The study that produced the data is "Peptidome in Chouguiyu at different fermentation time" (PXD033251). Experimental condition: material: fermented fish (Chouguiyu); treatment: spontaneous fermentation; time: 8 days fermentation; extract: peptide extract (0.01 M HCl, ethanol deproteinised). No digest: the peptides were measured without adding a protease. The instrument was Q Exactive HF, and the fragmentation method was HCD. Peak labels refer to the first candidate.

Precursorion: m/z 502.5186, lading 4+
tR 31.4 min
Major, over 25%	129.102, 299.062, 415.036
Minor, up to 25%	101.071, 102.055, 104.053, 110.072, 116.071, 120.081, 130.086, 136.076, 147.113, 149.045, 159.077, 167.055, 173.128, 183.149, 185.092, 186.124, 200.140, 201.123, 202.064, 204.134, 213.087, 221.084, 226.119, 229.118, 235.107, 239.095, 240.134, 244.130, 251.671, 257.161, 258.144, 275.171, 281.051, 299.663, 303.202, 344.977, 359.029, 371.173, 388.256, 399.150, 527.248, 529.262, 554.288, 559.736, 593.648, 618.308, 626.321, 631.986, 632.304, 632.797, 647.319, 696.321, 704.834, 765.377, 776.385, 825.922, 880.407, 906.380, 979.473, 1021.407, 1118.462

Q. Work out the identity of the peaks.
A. 147.11 -> y(1) +K, 204.13 -> y(2) +G, 303.20 -> y(3) +V, 251.67 -> y(5)(2+) +AK, 776.39 -> y(13)(2+), 825.92 -> y(14)(2+) +V, 593.65 -> y(15)(3+) +K, 631.99 -> y(16)(3+) +D, 229.12 -> b(2) +ID, 129.10 -> y(1)-H2O, 130.09 -> y(1)-NH3, 186.12 -> y(2)-H2O, 554.29 -> b(5)-NH3, 201.12 -> a(2), 102.06 -> imm(E), 136.08 -> imm(Y)

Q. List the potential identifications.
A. IDKVDEERYDLEAKVGK
Assignment confidence: 99%